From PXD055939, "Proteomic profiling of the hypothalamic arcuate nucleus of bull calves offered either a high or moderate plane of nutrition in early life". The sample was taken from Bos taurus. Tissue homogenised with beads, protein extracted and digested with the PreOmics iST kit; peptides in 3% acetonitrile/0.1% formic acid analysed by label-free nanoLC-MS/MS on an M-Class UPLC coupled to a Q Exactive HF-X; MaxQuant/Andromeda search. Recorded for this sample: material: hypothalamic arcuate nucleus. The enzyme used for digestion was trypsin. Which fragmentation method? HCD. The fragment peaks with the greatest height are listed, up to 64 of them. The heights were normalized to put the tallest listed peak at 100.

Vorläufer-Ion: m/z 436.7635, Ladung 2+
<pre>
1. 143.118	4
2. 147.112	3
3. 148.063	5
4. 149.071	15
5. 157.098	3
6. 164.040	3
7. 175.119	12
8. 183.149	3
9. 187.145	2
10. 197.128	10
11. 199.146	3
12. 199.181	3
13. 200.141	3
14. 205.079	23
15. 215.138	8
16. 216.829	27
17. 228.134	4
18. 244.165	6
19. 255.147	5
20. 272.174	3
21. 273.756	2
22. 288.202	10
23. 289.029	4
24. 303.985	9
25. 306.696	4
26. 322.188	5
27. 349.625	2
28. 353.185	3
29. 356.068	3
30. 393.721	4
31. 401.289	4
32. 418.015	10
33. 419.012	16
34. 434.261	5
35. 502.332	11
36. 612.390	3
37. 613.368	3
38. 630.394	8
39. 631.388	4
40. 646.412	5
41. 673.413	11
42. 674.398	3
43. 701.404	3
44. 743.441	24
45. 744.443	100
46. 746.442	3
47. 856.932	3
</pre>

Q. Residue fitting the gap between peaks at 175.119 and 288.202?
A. The interval measures 113.083 and matches leucine or isoleucine (L/I), residue mass 113.084.

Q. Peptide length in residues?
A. Residue count: 7.

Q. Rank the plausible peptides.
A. {"ELQTILR": "good", "ELQTIIR": "speculative"}
Mass alone cannot separate the I and L versions.

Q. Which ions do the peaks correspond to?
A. y1 = 175.119, a2 = 215.138, y2 = 288.202, y5-H2O++ = 306.696, b3-H2O = 353.185, y3 = 401.289, y4 = 502.332, y5-H2O = 612.390, y5-NH3 = 613.368, y5 = 630.394

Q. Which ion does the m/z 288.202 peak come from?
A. m/z 288.202, ion y2, the last 2 residues (LR), charge 1+.

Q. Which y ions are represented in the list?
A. y1, y2, y3, y4 and y5.